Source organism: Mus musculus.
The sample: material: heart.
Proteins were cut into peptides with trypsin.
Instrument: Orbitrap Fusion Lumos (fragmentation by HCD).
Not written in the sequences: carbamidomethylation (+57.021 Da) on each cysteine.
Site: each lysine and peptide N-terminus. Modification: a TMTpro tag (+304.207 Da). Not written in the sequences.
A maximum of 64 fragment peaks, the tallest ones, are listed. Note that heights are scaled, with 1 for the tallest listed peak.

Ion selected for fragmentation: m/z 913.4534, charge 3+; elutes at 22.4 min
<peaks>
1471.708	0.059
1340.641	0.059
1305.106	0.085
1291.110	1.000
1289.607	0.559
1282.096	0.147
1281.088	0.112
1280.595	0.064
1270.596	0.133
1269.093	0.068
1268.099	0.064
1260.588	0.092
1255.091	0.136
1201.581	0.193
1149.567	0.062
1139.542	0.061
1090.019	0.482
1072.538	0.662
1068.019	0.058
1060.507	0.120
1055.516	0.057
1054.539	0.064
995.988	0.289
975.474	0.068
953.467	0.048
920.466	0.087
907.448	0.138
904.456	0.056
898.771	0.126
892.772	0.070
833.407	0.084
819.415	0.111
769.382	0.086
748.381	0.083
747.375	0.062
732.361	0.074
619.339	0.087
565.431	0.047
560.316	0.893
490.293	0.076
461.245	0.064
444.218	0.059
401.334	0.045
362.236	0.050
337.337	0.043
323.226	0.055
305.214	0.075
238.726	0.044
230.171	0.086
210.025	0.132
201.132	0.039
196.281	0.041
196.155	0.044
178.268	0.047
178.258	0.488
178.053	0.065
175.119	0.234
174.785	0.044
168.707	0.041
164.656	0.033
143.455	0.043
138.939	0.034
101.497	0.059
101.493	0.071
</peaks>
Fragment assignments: 175.119 [y1] | 305.214 [whole tag] | 362.236 [b1] | 444.218 [y4-17] | 461.245 [y4] | 490.293 [b2] | 560.316 [y5] | 619.339 [b3] | 732.361 [y7] | 748.381 [b4] | 769.382 [b11^2] | 819.415 [b5] | 833.407 [y8] | 904.456 [y9] | 907.448 [p-18^3] | 920.466 [b6] | 953.467 [b15^2] | 975.474 [y10] | 995.988 [y19^2] | 1054.539 [y11-18] | 1055.516 [y11-17] | 1060.507 [y20^2] | 1072.538 [y11] | 1090.019 [b18^2] | 1139.542 [b19^2] | 1149.567 [b8] | 1201.581 [y12] | 1340.641 [y13-17] | 1471.708 [y14-17]
ID: GQEEATQTTMREPAATGDVQGTR
Estimated confidence: near certain, 99%
Calculated monoisotopic mass: 2737.3262 Da
Error: +4.5 ppm
Explained intensity: 51%
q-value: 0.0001
Protein: Xin actin-binding repeat-containing protein 1 (Xirp1, O70373)
Organism: Mus musculus
Measured neutral mass: 2737.338 Da
Stretches of unproven order: Q7-T8, T9-R11, G17-D18, Q20-T22